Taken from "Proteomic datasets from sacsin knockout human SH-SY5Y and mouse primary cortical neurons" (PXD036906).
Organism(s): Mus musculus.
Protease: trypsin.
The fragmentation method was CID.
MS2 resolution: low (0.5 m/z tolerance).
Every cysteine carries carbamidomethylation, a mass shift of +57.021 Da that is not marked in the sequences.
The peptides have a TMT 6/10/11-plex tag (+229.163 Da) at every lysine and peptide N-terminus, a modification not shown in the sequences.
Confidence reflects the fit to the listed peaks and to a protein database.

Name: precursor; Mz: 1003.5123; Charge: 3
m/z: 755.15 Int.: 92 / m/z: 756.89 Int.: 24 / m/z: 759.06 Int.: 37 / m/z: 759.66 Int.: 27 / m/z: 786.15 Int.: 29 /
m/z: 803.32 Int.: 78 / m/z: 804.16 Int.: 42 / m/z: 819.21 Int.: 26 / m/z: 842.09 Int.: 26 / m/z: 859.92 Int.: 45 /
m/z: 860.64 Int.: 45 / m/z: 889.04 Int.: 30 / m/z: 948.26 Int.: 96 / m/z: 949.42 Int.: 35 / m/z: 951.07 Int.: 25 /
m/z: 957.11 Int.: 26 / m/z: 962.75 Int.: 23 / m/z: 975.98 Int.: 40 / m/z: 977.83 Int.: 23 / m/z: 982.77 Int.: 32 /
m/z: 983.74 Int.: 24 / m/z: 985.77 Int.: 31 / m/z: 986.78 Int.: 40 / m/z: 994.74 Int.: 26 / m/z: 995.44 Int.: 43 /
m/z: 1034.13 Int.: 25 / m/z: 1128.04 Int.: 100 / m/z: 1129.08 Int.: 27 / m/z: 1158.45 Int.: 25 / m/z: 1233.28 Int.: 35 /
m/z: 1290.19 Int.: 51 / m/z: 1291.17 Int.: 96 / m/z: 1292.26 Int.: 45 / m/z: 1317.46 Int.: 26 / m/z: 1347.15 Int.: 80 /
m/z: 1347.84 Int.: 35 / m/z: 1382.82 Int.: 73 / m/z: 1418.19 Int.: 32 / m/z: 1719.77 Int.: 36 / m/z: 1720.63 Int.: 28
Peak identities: y7 = 755.15, b12++ = 803.32, y8 = 842.09, b13++ = 859.92, b6 = 948.26, b6 M+1 = 949.42, y9 = 957.11, y18++ = 982.77, b18++ = 1128.04, b8 = 1158.45, y11 = 1233.28, b22++ = 1347.15, b24++ = 1418.19
Peptide: EAQVQYPLQTFAIGM(ox)EDSPDLLAAR
Confidence: 0.90
Competing matches: -
Modified residues: oxidation on M15
Elemental formula: C130[13C]4H211N32[15N]O43S
Monoisotopic mass: 3007.5164 Da
Precursor mass error: -0.4 ppm
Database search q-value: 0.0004
Measured neutral mass: 3007.515 Da
Stretches of unproven order: E1-Y6, Q9-A12, M15-E16, P19-L22